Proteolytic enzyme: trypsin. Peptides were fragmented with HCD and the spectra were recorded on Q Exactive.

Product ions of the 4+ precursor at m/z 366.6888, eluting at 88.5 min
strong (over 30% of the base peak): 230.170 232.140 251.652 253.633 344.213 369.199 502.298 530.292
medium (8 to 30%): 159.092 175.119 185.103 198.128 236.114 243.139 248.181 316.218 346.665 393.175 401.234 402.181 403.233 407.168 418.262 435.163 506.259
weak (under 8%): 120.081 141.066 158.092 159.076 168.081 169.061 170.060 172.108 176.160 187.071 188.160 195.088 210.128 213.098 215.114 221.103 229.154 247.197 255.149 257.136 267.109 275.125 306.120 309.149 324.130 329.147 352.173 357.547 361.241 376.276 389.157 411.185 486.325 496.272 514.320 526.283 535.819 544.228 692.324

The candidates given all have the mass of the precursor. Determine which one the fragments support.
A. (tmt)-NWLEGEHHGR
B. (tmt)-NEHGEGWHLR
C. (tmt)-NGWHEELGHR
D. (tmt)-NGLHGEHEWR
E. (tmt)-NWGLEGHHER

A ((tmt)-NWLEGEHHGR).

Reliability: 0.99
Annotated peaks:
  175.119 y1+
  232.140 y2+
  369.199 y3+
  185.103 y3++
  506.259 y4+
  253.633 y4++
  692.324 y6+
  346.665 y6++
  411.185 y7++
  344.213 b1+
  530.292 b2+
  158.092 y1-NH3+
  215.114 y2-NH3+
  352.173 y3-NH3+
  309.149 y5-H2O++
  402.181 y7-H2O++
  316.218 a1+
  502.298 a2+
  159.076 int(EG-CO)
  169.061 int(EG-H2O)
  187.071 int(EG)
  195.088 int(HG)
  267.109 int(EH)
  275.125 int(HH)
  306.120 int(GEH-H2O)
  324.130 int(GEH)
  159.092 imm(W)
  230.170 intact tag